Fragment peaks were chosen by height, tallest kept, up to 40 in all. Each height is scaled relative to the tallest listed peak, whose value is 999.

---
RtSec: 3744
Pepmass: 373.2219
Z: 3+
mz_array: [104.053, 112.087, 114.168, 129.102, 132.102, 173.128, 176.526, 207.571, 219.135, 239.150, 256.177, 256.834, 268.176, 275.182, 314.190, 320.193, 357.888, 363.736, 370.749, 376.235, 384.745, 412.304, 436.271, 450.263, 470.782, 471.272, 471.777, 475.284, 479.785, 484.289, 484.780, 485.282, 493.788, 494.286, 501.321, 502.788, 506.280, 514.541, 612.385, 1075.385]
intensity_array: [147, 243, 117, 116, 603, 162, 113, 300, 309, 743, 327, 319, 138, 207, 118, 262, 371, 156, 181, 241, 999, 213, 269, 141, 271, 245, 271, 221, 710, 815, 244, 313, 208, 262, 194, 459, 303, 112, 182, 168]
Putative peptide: VRLDKRMSL
Conf.: firm, 99%
Modifications: none | Formula: C47H88N16O13S | Mass error: +0.1 ppm | Cleavages seen: 6 of 8 | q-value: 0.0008 | Protein's organism: Homo sapiens | Stretches of unproven order: V1-R2, L3-D4
Identified fragments: 104.053 [M immonium], 112.087 [R-NH3 immonium], 132.102 [y1], 219.135 [y2], 239.150 [b2-NH3], 256.177 [b2], 376.235 [b6-NH3++], 384.745 [b6++], 450.263 [b7++], 484.289 [b4], 484.780 [b8-H2O++], 493.788 [b8++], 506.280 [y4], 612.385 [b5]

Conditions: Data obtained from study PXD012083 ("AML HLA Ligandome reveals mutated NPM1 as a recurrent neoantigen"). This one is from Homo sapiens. Sample conditions: material: peripheral blood mononuclear cells; clinical group: acute myeloid leukemia; extract: HLA-bound peptides (immunoprecipitation). No protease was added before measurement. Fragmentation used: HCD.